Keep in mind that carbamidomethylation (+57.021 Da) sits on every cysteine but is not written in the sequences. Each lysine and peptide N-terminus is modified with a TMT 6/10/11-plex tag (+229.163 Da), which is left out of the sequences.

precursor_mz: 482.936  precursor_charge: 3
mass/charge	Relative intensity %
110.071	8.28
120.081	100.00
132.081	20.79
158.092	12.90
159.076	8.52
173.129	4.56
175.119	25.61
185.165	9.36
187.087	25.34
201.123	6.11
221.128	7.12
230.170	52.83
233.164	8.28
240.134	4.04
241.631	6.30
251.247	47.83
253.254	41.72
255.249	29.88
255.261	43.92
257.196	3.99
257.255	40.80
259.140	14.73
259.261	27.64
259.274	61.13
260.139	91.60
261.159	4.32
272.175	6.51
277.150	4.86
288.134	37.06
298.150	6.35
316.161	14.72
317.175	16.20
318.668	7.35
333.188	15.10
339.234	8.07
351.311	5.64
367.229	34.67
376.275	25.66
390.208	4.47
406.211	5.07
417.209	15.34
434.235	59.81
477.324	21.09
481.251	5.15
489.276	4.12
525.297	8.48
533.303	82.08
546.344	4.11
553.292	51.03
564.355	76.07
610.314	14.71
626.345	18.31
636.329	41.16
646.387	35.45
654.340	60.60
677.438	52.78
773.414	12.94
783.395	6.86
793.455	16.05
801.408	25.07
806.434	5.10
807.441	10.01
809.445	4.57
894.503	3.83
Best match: HDATFIVTGTR
Reliability: 0.99
PTMs: only the fixed ones
Chemical formula: C61[13C]4H104N17[15N]O19
Monoisotopic mass: 1445.7830 Da
Share of listed intensity explained: 50%
Cleavages seen: 9 of 10
Source protein: UspA domain-containing protein (MGAL_10B072729, A0A8B6GM25)
Location: 102-112
Protein's organism: Mytilus galloprovincialis
Order not shown by the fragments: G9-T10
Peak annotations: 120.08 (imm F) | 533.30 (y5+) | 654.34 (b4+) | 434.24 (y4+) | 230.17 (tag ion) | 553.29 (b3+) | 636.33 (b4-H2O+) | 646.39 (y6+) | 367.23 (b1+) | 175.12 (y1+) | 801.41 (b5+) | 626.35 (a4+) | 793.46 (y7+) | 417.21 (y4-NH3+) | 333.19 (y3+) | 259.14 (y2-NH3+) | 316.16 (y3-NH3+) | 773.41 (a5+) | 158.09 (y1-NH3+) | 159.08 (TG internal) | 525.30 (a3+) | 110.07 (imm H) | 233.16 (FI-CO internal) | 339.23 (a1+) | 318.67 (b4-H2O++) | 783.40 (b5-H2O+) | 241.63 (b2++) | 201.12 (VT internal) | 277.15 (b3++) | 173.13 (VT-CO internal) | 261.16 (FI internal) | 894.50 (y8+)

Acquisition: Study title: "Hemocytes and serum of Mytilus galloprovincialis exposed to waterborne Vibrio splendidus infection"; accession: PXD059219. Derived from Mytilus galloprovincialis. Conditions of this sample: run type: fraction series; material: hemocytes; tmt mix: 5 control and 5 Vibrio splendidus infected pools; fraction: high pH fraction 5. Protease: trypsin. Spectra were acquired on LTQ Orbitrap Elite.